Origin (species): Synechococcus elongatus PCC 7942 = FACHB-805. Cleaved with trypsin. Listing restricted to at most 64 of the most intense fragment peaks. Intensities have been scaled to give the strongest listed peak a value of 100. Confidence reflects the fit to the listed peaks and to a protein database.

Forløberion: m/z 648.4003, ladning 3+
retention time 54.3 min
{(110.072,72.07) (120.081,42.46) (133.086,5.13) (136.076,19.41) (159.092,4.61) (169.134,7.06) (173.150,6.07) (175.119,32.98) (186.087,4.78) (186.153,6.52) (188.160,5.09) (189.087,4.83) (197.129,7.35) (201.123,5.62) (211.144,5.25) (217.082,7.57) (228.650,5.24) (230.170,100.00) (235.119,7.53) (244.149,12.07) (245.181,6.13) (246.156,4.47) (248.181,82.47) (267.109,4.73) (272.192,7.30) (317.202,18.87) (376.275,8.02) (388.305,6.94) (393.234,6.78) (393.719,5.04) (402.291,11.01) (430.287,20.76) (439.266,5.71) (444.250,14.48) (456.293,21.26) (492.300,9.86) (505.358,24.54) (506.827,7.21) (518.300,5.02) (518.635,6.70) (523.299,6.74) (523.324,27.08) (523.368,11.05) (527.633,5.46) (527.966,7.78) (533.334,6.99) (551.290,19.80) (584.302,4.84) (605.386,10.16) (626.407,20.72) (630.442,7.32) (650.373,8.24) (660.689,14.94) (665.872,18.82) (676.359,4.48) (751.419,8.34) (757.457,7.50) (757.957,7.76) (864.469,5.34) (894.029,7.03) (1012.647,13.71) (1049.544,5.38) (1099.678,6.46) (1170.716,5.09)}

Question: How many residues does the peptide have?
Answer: It has 15 residues.

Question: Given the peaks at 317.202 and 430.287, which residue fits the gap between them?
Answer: The residue matching the gap of 113.085 is leucine or isoleucine (L/I), residue mass 113.084.

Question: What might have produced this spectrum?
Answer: [TMT6plex]-SIPVFASPAAAK[TMT6plex]VAR - 99%

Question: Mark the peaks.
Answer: imm(F) at 120.081 | y1 at 175.119 | intact tag at 230.170 | y2 at 246.156 | b1 at 317.202 | a2 at 402.291 | b2 at 430.287 | y8(2+) at 506.827 | b4 at 626.407 | y13(2+) at 757.457 | y13(2+) iso1 at 757.957 | y8 at 1012.647 | y9 at 1099.678 | y10 at 1170.716

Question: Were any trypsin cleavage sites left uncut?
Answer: The chain stayed uncut after K12, which makes 1.

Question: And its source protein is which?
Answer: Metallo-beta-lactamase domain-containing protein (Synpcc7942_0805, Q31Q32), residues 77 to 91.

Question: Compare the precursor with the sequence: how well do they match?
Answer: By calculation the m/z is 648.3996, which means an error of +1.1 ppm.

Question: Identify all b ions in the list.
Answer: b1, b2 and b4.